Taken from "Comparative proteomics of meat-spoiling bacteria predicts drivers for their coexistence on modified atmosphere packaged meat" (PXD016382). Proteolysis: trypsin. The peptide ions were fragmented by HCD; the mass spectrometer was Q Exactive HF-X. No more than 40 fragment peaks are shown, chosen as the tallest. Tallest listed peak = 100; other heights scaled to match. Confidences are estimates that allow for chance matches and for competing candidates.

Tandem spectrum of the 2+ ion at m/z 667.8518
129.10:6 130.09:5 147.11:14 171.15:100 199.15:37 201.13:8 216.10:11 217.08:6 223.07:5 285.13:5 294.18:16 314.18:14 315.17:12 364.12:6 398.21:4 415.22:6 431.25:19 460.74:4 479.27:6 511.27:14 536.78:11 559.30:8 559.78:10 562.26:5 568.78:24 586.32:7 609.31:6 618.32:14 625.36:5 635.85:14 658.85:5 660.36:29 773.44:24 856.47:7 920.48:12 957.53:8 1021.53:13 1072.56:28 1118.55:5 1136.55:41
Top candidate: VVDTM[Oxidation]ITQHFK, 99%
Chemical formula: C59H95N15O18S | Error: +14.2 ppm | Matched intensity: 91% | Cleavages seen: 10 of 10 | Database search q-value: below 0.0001 | Order taken from the database: none
Labelled peaks:
171.15,a2+
1136.55,y9+
199.15,b2+
660.36,y5+
1072.56,y9-CH4SO+
773.44,y6+
568.78,y9++
431.25,y3+
294.18,y2+
635.85,precursor-CH4SO++
314.18,b3+
147.11,y1+
618.32,y10++
511.27,y8++
1021.53,y8+
920.48,y7+
536.78,y9-CH4SO++
559.78,y9-H2O++
957.53,y8-CH4SO+
559.30,y4+
856.47,y7-CH4SO+
586.32,y10-CH4SO++
129.10,y1-H2O+
217.08,internal DT
364.12,internal DTM[Oxidation]
415.22,b4+
609.31,y10-H2O++
479.27,y8-CH4SO++
562.26,b5+
1118.55,y9-H2O+
658.85,precursor-H2O++
130.09,y1-NH3+
460.74,y7++